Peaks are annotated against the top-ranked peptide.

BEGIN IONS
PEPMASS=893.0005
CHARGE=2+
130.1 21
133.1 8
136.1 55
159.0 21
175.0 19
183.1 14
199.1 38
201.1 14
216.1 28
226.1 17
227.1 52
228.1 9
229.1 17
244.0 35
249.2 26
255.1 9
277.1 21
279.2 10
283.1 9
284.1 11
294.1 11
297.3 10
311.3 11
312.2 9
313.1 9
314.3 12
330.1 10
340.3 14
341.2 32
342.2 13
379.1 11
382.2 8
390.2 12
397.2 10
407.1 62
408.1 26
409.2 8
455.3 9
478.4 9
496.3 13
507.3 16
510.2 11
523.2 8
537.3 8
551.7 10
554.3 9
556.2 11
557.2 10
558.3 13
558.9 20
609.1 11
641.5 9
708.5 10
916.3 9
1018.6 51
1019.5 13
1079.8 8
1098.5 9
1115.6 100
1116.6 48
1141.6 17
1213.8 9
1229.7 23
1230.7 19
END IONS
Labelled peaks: 175.0 (y1); 199.1 (a2); 227.1 (b2); 340.3 (b3); 455.3 (b4); 496.3 (y4); 556.2 (b5); 558.3 (y11²⁺); 708.5 (y6); 1018.6 (y10); 1019.5 (y10 isotope); 1115.6 (y11); 1116.6 (y11 isotope); 1229.7 (y12); 1230.7 (y12 isotope)
Rank 1: LLLDTNPPGGVVLSSFR
Confidence in the match: confident
Mods: none | Elemental formula: C81H133N21O24 | Mass error: +1.8 ppm | Matched intensity: 36% | Backbone bonds with an ion: 9 of 16 | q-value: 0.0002 | Organism: Rattus norvegicus | Order taken from the database: P8-V11, V12-L13, S14-F16

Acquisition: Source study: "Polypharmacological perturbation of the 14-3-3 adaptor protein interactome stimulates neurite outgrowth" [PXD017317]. This one is from Rattus norvegicus. Experimental condition: material: cortical neuron lysate; time: 7 days in vitro; extract: GST-14-3-3 epsilon pull-down. The proteins had been digested by trypsin. Instrument: Orbitrap Fusion. Fragment tolerance: 0.5 m/z.